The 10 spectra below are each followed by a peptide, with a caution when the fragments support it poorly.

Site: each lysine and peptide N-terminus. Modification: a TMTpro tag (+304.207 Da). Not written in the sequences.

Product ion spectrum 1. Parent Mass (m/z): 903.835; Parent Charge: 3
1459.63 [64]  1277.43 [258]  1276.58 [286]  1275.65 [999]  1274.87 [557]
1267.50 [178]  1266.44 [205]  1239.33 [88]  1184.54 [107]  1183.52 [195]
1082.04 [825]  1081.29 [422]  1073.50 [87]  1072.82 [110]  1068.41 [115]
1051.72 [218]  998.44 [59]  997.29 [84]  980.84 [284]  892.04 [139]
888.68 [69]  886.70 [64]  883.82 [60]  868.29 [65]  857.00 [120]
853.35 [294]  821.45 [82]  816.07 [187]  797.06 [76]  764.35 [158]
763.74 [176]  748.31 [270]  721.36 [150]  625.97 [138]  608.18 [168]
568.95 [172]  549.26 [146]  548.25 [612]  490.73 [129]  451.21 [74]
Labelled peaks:
- 451.21: y1
- 548.25: y2
- 980.84: y3
- 568.95: y5²⁺
- 625.97: y6²⁺
- 763.74: y8²⁺
- 821.45: y9²⁺
- 857.00: y10²⁺
- 1051.72: y13²⁺
- 608.18: b3
- 721.36: b4
- 868.29: b5
- 997.29: b6
- 1068.41: b7
- 1183.52: b8
- 1459.63: b10
- 816.07: b12²⁺
- 1082.04: b14²⁺
- 549.26: y2+i
- 998.44: b6+i
- 1184.54: b8+i
Proposed peptide: TSDIFEADFENGVKPK (secure, 99%)
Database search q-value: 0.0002

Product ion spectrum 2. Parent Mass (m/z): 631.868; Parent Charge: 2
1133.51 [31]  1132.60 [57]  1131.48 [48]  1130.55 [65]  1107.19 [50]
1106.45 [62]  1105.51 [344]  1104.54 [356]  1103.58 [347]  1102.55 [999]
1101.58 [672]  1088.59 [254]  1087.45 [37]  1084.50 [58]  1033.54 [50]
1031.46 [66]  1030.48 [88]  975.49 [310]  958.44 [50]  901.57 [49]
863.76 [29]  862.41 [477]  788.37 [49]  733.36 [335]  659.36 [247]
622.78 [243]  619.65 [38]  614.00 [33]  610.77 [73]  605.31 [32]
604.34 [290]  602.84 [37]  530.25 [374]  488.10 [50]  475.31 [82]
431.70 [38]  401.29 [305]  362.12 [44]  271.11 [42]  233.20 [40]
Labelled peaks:
- 401.29: y3
- 530.25: y4
- 659.36: y5
- 788.37: y6
- 901.57: y7
- 362.12: b1
- 475.31: b2
- 604.34: b3
- 733.36: b4
- 862.41: b5
- 975.49: b6
- 1088.59: b7
- 271.11: y2-NH3
- 958.44: b6-NH3
- 622.78: precursor-H2O²⁺
- 605.31: b3+i
Proposed peptide: GLEEELLR (secure, 99%)
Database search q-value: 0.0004

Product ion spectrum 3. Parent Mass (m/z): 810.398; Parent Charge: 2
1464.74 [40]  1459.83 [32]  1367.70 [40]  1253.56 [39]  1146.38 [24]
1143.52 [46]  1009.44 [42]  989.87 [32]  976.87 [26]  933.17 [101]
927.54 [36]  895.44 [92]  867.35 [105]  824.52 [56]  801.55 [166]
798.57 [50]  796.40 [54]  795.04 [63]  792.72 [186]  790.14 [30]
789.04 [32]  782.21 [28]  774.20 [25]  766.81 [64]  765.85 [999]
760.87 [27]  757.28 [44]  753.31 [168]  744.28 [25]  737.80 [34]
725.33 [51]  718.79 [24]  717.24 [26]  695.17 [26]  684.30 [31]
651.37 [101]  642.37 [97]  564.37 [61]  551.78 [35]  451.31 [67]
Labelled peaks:
- 1143.52: y9
- 564.37: b3
- 801.55: precursor-H2O²⁺
Proposed peptide: GDSEFSFEELR (probable, 90%)
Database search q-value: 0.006

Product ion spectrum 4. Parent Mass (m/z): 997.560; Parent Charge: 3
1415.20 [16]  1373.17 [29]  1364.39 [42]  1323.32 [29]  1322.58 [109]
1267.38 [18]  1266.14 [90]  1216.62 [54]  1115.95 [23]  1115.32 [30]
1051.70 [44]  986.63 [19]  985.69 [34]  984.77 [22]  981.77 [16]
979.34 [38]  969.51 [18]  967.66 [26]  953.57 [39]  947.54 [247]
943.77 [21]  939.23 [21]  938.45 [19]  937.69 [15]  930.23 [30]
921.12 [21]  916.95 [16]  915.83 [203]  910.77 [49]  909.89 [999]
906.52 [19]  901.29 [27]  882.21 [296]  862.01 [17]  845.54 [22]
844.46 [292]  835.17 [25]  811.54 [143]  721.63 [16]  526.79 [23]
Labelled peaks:
- 937.69: b3
- 526.79: b4²⁺
- 1051.70: b13²⁺
- 1115.95: b14²⁺
- 1216.62: b16²⁺
- 811.54: b16³⁺
- 1266.14: b17²⁺
- 844.46: b17³⁺
- 1322.58: b18²⁺
- 882.21: b18³⁺
- 1373.17: b19²⁺
- 915.83: b19³⁺
- 1364.39: b19-H2O²⁺
- 947.54: b20-H2O³⁺
- 909.89: a3 or b19-H2O³⁺
Proposed peptide: KLSDLQTQLSHEIQSDVLTIN (probable, 90%)
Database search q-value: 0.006

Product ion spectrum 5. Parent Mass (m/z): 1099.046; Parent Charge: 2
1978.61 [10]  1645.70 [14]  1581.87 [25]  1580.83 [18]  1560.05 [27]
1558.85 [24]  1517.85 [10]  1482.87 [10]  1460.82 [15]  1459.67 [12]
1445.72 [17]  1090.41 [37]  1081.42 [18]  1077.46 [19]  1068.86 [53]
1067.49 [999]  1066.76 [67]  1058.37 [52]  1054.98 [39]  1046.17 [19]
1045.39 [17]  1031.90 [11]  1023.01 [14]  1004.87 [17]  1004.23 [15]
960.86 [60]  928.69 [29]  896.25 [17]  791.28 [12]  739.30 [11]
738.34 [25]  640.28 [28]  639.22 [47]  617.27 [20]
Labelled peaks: nothing assigned
Proposed peptide: no peptide assigned

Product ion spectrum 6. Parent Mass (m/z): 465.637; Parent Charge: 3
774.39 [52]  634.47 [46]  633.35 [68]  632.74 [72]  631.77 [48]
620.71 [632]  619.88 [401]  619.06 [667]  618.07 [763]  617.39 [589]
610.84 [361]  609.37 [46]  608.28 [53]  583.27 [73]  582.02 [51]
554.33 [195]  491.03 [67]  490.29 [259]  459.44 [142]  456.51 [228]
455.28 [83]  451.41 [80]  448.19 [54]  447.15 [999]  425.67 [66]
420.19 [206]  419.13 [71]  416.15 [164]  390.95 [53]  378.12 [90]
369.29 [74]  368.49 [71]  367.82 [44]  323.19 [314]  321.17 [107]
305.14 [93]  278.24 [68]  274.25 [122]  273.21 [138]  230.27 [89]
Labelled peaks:
- 416.15: y4
- 273.21: y5²⁺
- 369.29: b1²⁺
- 490.29: b3²⁺
- 554.33: b5²⁺
- 610.84: b6²⁺
Proposed peptide: KLEAGIR (favoured, 75%); alternatively none of these (outside chance, 25%)

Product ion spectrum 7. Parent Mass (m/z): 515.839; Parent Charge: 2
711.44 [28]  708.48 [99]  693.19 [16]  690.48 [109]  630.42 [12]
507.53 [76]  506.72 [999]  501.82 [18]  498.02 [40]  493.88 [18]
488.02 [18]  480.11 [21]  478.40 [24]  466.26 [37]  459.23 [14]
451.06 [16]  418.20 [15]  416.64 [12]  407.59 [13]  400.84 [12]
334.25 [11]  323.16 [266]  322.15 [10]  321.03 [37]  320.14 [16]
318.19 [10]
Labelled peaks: nothing assigned
Proposed peptide: no reliable match

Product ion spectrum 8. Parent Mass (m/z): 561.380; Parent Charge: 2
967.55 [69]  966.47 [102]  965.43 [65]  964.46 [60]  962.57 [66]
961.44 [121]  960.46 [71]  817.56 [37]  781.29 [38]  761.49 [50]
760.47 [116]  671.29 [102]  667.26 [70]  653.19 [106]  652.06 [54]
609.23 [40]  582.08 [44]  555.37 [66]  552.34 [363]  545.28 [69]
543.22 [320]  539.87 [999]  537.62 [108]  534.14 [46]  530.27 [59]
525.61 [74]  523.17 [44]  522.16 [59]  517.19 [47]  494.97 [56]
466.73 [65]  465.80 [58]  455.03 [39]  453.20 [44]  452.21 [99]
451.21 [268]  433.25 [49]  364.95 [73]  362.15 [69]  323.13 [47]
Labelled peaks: nothing assigned
Proposed peptide: no peptide assigned

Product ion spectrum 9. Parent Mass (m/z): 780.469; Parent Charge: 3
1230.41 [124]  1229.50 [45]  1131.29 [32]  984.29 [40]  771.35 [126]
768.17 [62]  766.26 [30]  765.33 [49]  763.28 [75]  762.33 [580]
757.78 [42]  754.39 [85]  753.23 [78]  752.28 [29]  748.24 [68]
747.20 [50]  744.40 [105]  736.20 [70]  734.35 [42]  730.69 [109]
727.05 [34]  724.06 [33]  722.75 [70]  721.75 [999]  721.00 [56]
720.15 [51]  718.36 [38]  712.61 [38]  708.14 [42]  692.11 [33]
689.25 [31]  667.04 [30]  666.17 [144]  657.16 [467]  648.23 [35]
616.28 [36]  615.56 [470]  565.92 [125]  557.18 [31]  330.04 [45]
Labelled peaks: nothing assigned
Proposed peptide: no peptide assigned

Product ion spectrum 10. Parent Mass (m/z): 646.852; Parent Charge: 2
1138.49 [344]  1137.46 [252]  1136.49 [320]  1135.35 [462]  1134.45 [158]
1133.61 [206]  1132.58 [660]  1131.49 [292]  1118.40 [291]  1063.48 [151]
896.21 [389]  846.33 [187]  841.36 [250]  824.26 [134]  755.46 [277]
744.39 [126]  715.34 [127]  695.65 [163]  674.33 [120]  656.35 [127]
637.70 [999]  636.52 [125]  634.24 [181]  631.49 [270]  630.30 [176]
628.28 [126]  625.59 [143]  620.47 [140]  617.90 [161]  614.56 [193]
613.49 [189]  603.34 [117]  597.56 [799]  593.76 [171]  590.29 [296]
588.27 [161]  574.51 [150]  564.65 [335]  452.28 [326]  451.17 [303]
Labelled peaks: nothing assigned
Proposed peptide: none found

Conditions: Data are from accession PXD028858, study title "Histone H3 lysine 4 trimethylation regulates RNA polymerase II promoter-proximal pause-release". Sample from Mus musculus. Recorded for this sample: strain: E14 embryonic stem cells, DPY30-mAID; material: cells; extract: immunoprecipitate; mixed conditions: vehicle (DMSO) 0 h and auxin 8 h; anti-RNA polymerase II and IgG control pull-downs. The protease here was trypsin. The mass spectrometer used was Orbitrap Fusion Lumos, with CID as the fragmentation method. Fragments were measured at unit resolution, so match them within 0.5 m/z.